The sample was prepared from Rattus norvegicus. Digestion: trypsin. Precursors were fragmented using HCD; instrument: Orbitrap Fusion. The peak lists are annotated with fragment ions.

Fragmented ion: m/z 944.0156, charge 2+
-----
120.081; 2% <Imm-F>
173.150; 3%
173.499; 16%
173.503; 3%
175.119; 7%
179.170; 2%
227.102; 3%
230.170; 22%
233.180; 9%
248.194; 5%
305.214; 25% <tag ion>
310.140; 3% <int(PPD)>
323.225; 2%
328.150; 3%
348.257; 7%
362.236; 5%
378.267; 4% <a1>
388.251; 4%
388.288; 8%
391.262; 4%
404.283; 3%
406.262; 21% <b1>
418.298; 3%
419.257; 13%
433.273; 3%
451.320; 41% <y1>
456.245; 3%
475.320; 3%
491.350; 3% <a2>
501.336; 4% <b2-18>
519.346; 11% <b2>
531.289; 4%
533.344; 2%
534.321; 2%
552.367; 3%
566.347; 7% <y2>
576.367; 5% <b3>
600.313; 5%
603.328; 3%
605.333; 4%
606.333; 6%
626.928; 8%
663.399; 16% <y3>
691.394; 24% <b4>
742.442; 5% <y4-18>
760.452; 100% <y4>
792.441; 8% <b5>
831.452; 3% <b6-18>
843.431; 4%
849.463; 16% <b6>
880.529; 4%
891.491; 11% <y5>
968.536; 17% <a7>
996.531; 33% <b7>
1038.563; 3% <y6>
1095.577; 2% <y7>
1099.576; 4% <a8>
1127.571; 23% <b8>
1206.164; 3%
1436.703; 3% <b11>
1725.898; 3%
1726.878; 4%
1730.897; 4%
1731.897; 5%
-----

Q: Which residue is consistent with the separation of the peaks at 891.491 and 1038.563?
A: That is a gap of 147.072, so it matches phenylalanine (F) (residue mass 147.068).

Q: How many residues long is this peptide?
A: 12 residues.

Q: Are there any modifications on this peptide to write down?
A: Yes, record a TMTpro tag on the N-terminus and a TMTpro tag on K12.

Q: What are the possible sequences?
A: {"[TMTpro]-TLGDTGFMPPDK[TMTpro]": "very high, 99%"}

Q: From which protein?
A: Serine/threonine-protein phosphatase PGAM5, mitochondrial (Pgam5, Q562B5), residues 273 to 284.